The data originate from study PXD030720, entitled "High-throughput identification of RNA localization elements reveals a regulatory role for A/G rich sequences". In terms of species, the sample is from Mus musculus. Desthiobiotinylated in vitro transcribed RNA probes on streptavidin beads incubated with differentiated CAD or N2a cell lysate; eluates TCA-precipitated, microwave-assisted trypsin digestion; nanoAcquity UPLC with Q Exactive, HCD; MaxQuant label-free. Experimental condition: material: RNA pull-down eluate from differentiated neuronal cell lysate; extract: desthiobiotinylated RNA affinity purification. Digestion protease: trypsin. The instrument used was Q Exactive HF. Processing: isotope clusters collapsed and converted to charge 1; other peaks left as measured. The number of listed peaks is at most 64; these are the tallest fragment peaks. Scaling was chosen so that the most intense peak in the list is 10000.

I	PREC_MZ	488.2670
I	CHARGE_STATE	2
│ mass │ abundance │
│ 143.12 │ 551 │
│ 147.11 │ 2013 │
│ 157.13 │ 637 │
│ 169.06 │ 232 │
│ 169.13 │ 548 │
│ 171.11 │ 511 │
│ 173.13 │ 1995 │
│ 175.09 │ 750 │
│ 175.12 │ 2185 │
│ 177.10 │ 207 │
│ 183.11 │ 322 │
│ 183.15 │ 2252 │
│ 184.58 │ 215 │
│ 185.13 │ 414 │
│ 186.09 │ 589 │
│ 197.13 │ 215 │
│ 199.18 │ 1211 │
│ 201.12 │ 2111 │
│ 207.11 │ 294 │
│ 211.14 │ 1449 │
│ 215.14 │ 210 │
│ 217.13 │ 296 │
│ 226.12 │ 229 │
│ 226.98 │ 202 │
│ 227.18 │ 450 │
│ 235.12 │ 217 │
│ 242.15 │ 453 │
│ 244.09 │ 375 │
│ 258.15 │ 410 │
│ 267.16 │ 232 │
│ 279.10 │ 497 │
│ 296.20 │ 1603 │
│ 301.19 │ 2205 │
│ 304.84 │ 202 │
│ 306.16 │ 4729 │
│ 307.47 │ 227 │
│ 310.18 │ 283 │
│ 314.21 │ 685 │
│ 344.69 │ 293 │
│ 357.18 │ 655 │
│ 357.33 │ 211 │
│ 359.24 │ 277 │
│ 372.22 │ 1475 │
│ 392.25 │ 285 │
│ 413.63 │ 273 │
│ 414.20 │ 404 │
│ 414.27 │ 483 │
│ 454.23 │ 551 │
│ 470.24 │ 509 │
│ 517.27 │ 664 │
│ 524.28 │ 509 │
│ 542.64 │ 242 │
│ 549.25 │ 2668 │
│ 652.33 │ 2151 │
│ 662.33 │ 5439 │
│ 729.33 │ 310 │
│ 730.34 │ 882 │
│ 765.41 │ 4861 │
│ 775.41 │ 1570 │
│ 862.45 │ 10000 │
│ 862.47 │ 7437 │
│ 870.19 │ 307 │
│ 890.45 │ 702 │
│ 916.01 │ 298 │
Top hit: ISLIQDMR, probability 0.99
PTMs: none; Chemical formula: C41H74N12O13S; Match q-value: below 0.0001; Protein match: DENN domain-containing protein 5A (Dennd5a, Q6PAL8); Protein positions: 862-869; Precursor neutral mass: 974.519 Da
Peaks accounted for: 173.13 is a2; 175.12 is y1; 183.11 is b2-H2O; 199.18 is internal LI-CO; 201.12 is b2; 227.18 is internal LI; 242.15 is internal IQ; 244.09 is internal QD; 296.20 is b3-H2O; 306.16 is y2; 314.21 is b3; 357.18 is internal IQD; 549.25 is y4; 662.33 is y5; 775.41 is y6; 862.45 is y7